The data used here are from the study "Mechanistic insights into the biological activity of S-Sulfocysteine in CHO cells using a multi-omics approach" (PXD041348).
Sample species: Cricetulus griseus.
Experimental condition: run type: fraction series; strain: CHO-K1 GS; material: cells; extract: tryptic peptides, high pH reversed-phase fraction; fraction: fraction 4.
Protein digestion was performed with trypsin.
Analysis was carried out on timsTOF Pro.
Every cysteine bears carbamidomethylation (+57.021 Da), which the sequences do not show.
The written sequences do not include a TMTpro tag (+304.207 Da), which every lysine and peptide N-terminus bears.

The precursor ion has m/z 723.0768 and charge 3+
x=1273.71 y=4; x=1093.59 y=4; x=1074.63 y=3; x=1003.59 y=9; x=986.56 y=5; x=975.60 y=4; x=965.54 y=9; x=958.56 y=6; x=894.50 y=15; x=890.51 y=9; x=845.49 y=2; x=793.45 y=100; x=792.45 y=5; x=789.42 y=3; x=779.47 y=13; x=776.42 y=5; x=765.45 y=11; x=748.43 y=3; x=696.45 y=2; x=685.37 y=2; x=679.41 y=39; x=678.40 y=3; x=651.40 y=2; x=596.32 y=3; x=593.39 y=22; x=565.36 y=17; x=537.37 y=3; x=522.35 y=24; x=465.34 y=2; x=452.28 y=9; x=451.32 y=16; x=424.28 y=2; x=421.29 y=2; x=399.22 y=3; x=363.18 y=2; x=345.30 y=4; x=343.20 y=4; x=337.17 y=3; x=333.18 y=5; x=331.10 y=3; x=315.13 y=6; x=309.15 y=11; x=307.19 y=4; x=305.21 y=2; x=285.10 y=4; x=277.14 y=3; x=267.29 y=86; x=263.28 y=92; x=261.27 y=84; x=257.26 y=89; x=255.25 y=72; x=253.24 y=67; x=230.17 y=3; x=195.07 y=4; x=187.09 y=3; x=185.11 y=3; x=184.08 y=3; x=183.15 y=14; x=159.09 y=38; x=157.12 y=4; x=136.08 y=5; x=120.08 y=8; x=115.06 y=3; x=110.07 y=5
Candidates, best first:
1. FINNPLAQADWAAK | near certain
Modifications: only the fixed ones
Molecular formula: C88[13C]14H157N21[15N]4O26
Monoisotopic mass: 2166.2083 Da
Error: +0.1 ppm
Bond coverage: 13 of 13
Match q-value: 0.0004
Measured neutral mass: 2166.209 Da
Specificity: one end was not made by the enzyme
Residues the ladder does not order: none
Peak annotations:
x=1273.71 y=4 = b9; x=1093.59 y=4 = y7; x=1074.63 y=3 = b7; x=1003.59 y=9 = b6; x=986.56 y=5 = b6-NH3; x=975.60 y=4 = ?; x=965.54 y=9 = y6; x=958.56 y=6 = ?; x=894.50 y=15 = y5; x=890.51 y=9 = b5; x=845.49 y=2 = ?; x=793.45 y=100 = b4; x=792.45 y=5 = ?; x=789.42 y=3 = ?; x=779.47 y=13 = y4; x=776.42 y=5 = b4-NH3; x=765.45 y=11 = a4; x=748.43 y=3 = ?; x=696.45 y=2 = ?; x=685.37 y=2 = ?; x=679.41 y=39 = b3; x=678.40 y=3 = ?; x=651.40 y=2 = ?; x=596.32 y=3 = ?; x=593.39 y=22 = y3; x=565.36 y=17 = b2; x=537.37 y=3 = a2; x=522.35 y=24 = y2; x=465.34 y=2 = ?; x=452.28 y=9 = b1; x=451.32 y=16 = y1; x=424.28 y=2 = ?; x=421.29 y=2 = ?; x=399.22 y=3 = ?; x=363.18 y=2 = ?; x=345.30 y=4 = ?; x=343.20 y=4 = ?; x=337.17 y=3 = ?; x=333.18 y=5 = ?; x=331.10 y=3 = ?; x=315.13 y=6 = QAD internal; x=309.15 y=11 = ?; x=307.19 y=4 = ?; x=305.21 y=2 = whole tag; x=285.10 y=4 = ?; x=277.14 y=3 = ?; x=267.29 y=86 = ?; x=263.28 y=92 = ?; x=261.27 y=84 = ?; x=257.26 y=89 = ?; x=255.25 y=72 = ?; x=253.24 y=67 = ?; x=230.17 y=3 = ?; x=195.07 y=4 = ?; x=187.09 y=3 = ?; x=185.11 y=3 = ?; x=184.08 y=3 = ?; x=183.15 y=14 = ?; x=159.09 y=38 = immonium W; x=157.12 y=4 = ?; x=136.08 y=5 = ?; x=120.08 y=8 = ?; x=115.06 y=3 = ?; x=110.07 y=5 = ?